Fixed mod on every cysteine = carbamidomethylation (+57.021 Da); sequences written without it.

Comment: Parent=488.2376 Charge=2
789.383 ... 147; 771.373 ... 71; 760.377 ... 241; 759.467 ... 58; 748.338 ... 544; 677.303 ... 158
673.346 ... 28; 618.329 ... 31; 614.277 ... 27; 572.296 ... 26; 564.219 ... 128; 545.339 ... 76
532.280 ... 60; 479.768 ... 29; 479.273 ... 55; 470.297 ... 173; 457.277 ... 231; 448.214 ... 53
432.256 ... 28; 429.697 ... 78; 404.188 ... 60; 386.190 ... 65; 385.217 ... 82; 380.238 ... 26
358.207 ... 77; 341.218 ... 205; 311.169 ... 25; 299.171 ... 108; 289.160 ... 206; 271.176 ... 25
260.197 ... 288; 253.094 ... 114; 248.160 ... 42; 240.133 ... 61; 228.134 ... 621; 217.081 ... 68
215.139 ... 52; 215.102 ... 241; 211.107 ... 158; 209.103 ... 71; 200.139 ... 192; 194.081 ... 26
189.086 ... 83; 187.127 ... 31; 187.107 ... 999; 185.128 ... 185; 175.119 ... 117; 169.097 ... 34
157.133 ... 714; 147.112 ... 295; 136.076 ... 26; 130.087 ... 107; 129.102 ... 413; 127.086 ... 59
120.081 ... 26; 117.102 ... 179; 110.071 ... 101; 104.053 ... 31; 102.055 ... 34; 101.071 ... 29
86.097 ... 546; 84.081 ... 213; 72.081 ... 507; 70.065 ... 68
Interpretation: VQALCDNR 99%
PTMs: only the fixed ones
Monoisotopic mass: 974.4604 Da
Precursor error: +0.3 ppm
Observed mass: 974.461 Da
Stretches of unproven order: V1-Q2
Fragment annotation:
175.12 → y1
289.16 → y2
404.19 → y3
564.22 → y4
677.30 → y5
748.34 → y6
228.13 → b2
299.17 → b3
429.70 → y7-H2O²⁺
211.11 → b2-NH3
200.14 → a2
271.18 → a3
72.08 → imm(V)
86.10 → imm(L/I)
101.07 → imm(Q)

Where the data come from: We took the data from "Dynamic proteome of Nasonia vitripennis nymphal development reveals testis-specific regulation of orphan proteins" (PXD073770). organism=Nasonia vitripennis. The proteins underwent trypsin digestion. The mass spectrometer used for acquisition was Q Exactive HF.